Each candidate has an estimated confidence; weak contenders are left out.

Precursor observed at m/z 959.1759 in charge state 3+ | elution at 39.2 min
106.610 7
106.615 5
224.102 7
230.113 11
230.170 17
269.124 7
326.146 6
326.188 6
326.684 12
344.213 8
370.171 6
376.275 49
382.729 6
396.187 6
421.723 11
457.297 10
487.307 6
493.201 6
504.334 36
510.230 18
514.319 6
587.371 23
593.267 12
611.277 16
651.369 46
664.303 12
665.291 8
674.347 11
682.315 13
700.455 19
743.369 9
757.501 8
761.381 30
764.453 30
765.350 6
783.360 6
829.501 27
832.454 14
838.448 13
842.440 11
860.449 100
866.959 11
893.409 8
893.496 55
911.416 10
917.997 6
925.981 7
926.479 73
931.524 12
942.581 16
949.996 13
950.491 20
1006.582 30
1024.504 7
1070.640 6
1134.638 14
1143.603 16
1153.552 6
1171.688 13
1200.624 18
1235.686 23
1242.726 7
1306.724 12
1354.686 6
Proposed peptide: [TMT6plex]-NLGC[Carbamidomethyl]SVVPSGPGNTATQIEIM[Oxidation]QK[TMT6plex]
Chance of being right: 0.99
PTMs: a TMT 6/10/11-plex tag on the N-terminus, carbamidomethylation on C4, oxidation on M21 and a TMT 6/10/11-plex tag on K23 | Mass error: +2.6 ppm | Intensity explained: 75% | Bond coverage: 18 of 22 | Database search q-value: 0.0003 | Source protein: Phenylacetate--CoA ligase (DQK91_10110, A0A6P1ZHX6) | Position in protein: 155-177 | Observed mass: 2874.506 Da | Order not fixed by the main ion series: V7-S9, P11-G12, N13-T14
Fragment annotation:
106.610 7 ?
106.615 5 ?
224.102 7 ?
230.113 11 TQ internal
230.170 17 cleaved tag
269.124 7 PGN internal
326.146 6 GPGN internal
326.188 6 y3 2+
326.684 12 ?
344.213 8 b1
370.171 6 PGNT internal
376.275 49 y1
382.729 6 y4 2+
396.187 6 PSGPG internal
421.723 11 ?
457.297 10 b2
487.307 6 y2-NH3
493.201 6 ?
504.334 36 y2
510.230 18 PSGPGN internal
514.319 6 b3
587.371 23 y3-CH4SO
593.267 12 ?
611.277 16 ?
651.369 46 y3
664.303 12 ?
665.291 8 ?
674.347 11 b4
682.315 13 ?
700.455 19 y4-CH4SO
743.369 9 b5-H2O
757.501 8 ?
761.381 30 b5
764.453 30 y4
765.350 6 ?
783.360 6 ?
829.501 27 y5-CH4SO
832.454 14 a6
838.448 13 y13 2+
842.440 11 b6-H2O
860.449 100 b6
866.959 11 y14 2+
893.409 8 ?
893.496 55 y5
911.416 10 ?
917.997 6 ?
925.981 7 ?
926.479 73 ?
931.524 12 ?
942.581 16 y6-CH4SO
949.996 13 y16-H2O 2+
950.491 20 y16-NH3 2+
1006.582 30 y6
1024.504 7 ?
1070.640 6 y7-CH4SO
1134.638 14 y7
1143.603 16 b9
1153.552 6 ?
1171.688 13 y8-CH4SO
1200.624 18 b10
1235.686 23 y8
1242.726 7 y9-CH4SO
1306.724 12 y9
1354.686 6 b12

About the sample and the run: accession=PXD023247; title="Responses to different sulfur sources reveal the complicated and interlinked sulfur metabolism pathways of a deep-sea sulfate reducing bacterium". The sample originates from Oceanidesulfovibrio marinus. Sample conditions: run type: fraction series; strain: CS1; material: cells. For digestion, trypsin was used. MS instrument: Q Exactive Plus | fragmentation: HCD.